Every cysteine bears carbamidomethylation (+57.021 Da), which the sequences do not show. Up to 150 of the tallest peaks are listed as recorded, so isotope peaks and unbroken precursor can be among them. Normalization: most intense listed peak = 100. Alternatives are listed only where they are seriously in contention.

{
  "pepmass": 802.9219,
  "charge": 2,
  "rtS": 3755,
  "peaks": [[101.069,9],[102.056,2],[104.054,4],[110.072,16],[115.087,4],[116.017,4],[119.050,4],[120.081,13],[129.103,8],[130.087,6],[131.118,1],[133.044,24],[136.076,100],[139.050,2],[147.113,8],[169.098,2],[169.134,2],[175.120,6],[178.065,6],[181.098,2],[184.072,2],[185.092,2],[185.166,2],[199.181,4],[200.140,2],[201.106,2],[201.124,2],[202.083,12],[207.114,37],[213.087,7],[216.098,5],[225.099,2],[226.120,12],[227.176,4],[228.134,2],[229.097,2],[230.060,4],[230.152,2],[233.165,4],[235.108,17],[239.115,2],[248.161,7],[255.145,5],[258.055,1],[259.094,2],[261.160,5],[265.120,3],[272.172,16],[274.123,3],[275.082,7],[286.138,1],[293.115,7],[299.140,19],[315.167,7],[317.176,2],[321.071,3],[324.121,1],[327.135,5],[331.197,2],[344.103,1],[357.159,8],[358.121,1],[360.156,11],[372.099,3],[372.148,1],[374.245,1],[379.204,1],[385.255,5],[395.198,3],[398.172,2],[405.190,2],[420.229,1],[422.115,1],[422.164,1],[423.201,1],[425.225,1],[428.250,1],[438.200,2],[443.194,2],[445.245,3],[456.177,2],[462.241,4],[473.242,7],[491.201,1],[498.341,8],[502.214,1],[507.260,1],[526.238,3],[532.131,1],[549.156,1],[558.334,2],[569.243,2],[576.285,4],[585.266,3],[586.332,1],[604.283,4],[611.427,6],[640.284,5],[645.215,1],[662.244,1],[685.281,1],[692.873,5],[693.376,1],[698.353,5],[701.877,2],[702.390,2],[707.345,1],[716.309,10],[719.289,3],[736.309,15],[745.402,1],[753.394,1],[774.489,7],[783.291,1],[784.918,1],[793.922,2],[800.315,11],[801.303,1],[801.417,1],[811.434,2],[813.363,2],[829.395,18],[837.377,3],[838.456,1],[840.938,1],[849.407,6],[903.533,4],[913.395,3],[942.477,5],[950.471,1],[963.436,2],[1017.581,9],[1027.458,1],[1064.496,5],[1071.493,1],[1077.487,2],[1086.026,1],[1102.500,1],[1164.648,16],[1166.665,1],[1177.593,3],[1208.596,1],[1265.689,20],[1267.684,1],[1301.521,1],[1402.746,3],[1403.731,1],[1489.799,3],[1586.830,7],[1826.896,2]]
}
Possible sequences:
#1 SNILINLTNDSWSK (confidence 0.90)
PTMs: none | Molecular formula: C70H113N19O24 | Precursor error: +5.4 ppm | Share of listed intensity explained: 8% | Bond coverage: 8 of 13 | Protein: Apolipoprotein N-acyltransferase (lnt, A0AA87NPI8) | Residues the ladder does not order: S1-N2, N6-L7, T8-D10, W12-S13
Peak assignments:
- 129.103: y1-H2O
- 130.087: y1-NH3
- 147.113: y1
- 184.072: b2-H2O
- 202.083: b2
- 315.167: b3
- 420.229: y3
- 428.250: b4
- 507.260: y4
- 702.390: y12++
- 793.922: prec-H2O++
- 837.377: y7
- 1064.496: y9
- 1177.593: y10
Apparently also in the isolation window: AYYYEEPSHTFNEYLLIPR (3+), giving y1 175.120, b2 235.108, y2 272.172, y3 385.255, b3 398.172, y4 498.341, y5 611.427, y6 774.489, y7 903.533, y8 1017.581, y9 1164.648, y10 1265.689, y11 1402.746, y13 1586.830

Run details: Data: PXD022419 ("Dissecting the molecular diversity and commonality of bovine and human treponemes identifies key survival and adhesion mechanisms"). Digest: trypsin. The instrument in this experiment was Q Exactive.